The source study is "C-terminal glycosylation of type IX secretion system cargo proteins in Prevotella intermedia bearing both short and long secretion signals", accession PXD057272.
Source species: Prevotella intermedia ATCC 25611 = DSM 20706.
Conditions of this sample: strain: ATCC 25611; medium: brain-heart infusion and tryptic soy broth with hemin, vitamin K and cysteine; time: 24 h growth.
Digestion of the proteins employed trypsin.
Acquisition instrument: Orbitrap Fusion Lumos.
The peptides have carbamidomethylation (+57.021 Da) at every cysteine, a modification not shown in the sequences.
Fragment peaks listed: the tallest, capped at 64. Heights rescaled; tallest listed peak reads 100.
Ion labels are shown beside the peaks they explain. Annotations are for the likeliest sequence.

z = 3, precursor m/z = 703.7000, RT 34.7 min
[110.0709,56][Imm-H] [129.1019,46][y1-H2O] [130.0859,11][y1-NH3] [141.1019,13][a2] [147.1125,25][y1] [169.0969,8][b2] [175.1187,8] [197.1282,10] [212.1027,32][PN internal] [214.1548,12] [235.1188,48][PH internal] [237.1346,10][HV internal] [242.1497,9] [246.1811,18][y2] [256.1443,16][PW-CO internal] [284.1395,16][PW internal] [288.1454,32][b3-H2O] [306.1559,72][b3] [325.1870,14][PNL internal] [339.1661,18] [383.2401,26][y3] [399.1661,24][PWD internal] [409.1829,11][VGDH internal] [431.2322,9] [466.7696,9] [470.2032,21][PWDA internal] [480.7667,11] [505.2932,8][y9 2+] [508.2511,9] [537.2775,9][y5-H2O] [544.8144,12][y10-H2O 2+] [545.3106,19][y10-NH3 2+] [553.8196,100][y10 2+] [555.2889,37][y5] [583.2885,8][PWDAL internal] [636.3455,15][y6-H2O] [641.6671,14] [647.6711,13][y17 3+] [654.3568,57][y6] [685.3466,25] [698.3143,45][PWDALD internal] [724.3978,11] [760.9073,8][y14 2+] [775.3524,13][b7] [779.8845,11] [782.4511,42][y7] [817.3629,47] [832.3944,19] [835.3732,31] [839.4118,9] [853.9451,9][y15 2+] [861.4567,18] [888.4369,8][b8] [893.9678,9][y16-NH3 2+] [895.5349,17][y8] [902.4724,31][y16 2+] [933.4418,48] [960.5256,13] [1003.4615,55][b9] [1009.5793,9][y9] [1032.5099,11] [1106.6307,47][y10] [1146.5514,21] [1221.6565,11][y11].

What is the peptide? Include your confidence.
APHPWDALDPNLKVGDHVK
ID confidence: confident